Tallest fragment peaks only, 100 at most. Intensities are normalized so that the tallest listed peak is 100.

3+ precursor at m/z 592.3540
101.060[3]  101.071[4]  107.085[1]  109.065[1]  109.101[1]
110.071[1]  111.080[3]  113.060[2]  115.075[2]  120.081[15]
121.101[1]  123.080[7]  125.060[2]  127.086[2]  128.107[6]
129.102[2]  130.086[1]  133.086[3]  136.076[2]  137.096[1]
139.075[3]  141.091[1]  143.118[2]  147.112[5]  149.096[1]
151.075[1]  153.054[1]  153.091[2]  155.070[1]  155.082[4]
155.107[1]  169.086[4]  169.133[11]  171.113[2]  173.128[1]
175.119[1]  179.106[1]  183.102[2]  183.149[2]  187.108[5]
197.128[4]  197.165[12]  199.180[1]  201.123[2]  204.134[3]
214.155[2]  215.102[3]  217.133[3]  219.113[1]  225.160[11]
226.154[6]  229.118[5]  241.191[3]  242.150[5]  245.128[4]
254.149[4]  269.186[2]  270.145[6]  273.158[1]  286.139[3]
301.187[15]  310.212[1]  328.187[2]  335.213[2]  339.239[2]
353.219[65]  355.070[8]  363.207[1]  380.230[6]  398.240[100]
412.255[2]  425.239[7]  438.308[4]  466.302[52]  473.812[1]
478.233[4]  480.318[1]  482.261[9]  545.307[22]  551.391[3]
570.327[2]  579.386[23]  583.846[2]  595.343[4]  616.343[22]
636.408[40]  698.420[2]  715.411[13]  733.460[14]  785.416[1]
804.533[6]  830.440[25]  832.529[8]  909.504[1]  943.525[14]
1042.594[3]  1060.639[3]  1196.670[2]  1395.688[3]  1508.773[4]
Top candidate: (+26.02)-VVQIIGPVLDVAFPPGK
Match probability: 90%
Monoisotopic mass: 1774.0393 Da
Precursor mass error: +0.5 ppm
Bond coverage: 15 of 16
Precursor neutral mass: 1774.040 Da
Order taken from the database: V1-V2
Peak assignments:
147.11 y1 +K
204.13 y2 +G
301.19 y3 +P
398.24 y4 +P
545.31 y5 +F
273.16 y5++
616.34 y6 +A
715.41 y7 +V
830.44 y8 +D
943.53 y9 +L
1042.59 y10 +V
570.33 y11++ +P
1196.67 y12 +G
225.16 b2 +(+26.02)-VV
353.22 b3 +Q
466.30 b4 +I
579.39 b5 +I
636.41 b6 +G
733.46 b7 +P
832.53 b8 +V
1060.64 b10 +LD
129.10 y1-H2O
130.09 y1-NH3
187.11 y2-NH3
380.23 y4-H2O
197.17 a2
438.31 a4
551.39 a5
804.53 a8
127.09 int. GP-CO
143.12 int. IG-CO
155.08 int. GP
169.13 int. PV-CO
171.11 int. IG
197.13 int. PV
201.12 int. LD-CO
214.16 int. QI-CO
215.10 int. DV
217.13 int. FP-CO
219.11 int. AF
229.12 int. LD
242.15 int. QI
245.13 int. FP
254.15 int. GPV
286.14 int. DVA
310.21 int. PVL
328.19 int. VLD
412.26 int. QIIG
425.24 int. PVLD
595.34 int. PVLDVA
101.07 imm(Q)
120.08 imm(F)

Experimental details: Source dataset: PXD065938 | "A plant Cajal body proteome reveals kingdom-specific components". Taxon: Nicotiana benthamiana. The peptides come from proteins digested with trypsin. Multiply charged fragments may be listed at their singly charged m/z, since the data were charge-deconvoluted.